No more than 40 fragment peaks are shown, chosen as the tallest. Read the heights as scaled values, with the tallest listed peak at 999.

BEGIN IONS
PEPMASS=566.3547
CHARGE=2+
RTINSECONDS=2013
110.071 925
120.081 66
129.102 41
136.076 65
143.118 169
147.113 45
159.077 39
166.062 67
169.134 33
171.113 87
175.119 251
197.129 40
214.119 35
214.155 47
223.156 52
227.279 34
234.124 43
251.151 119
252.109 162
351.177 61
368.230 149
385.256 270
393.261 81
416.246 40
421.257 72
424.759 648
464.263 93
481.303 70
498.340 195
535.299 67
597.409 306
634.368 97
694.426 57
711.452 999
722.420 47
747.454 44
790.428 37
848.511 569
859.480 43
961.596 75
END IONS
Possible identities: {"GLIGRHLIPR": "75%"}
Measured neutral mass: 1130.695 Da
Ions assigned:
* 110.071 = Imm-H
* 424.759 = y7 2+
* 848.511 = y7
* 385.256 = y3
* 175.119 = y1
* 498.340 = y4
* 143.118 = a2
* 368.230 = y3-NH3
* 251.151 = internal-HL
* 634.368 = b6
* 171.113 = b2
* 961.596 = y8
* 481.303 = y8 2+
* 747.454 = b7
* 416.246 = y7-NH3 2+

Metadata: Proteins were digested with trypsin. Note that fragmentation was by HCD.